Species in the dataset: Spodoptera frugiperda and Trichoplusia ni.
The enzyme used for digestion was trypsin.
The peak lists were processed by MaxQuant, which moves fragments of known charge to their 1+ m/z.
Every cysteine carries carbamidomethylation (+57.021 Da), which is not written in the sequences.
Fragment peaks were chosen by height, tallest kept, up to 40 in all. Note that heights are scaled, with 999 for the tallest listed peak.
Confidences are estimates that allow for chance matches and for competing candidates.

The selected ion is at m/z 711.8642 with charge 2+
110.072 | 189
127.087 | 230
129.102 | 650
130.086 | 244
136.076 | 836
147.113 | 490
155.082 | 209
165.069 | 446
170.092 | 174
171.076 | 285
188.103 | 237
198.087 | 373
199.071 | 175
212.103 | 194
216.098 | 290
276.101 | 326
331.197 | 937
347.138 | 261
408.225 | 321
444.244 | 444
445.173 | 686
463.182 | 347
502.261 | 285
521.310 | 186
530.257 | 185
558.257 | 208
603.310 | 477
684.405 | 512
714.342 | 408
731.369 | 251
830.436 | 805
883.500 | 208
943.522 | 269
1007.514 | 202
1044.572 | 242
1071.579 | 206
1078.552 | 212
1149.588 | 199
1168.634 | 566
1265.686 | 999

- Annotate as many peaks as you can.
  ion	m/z
y_1	147.113
y_3	331.197
y_5	502.261
y_6	603.310
y_7	731.369
y_8	830.436
y_9	943.522
y_10	1044.572
b_2	216.098
y_1-H2O	129.102
y_1-NH3	130.086
y_7-NH3	714.342
b_2-H2O	198.087
b_2-NH3	199.071
b_4-NH3	463.182
a_2	188.103
internal NP	212.103
imm(Y)	136.076

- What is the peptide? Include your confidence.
  - QSYTIVQTGNPSK (high)

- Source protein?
  SFRICE_022037 (SFRICE_022037, A0A2H1VA64, Spodoptera frugiperda), residues 546 to 558; number of other genes with the same peptide: 2.

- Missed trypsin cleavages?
  Zero.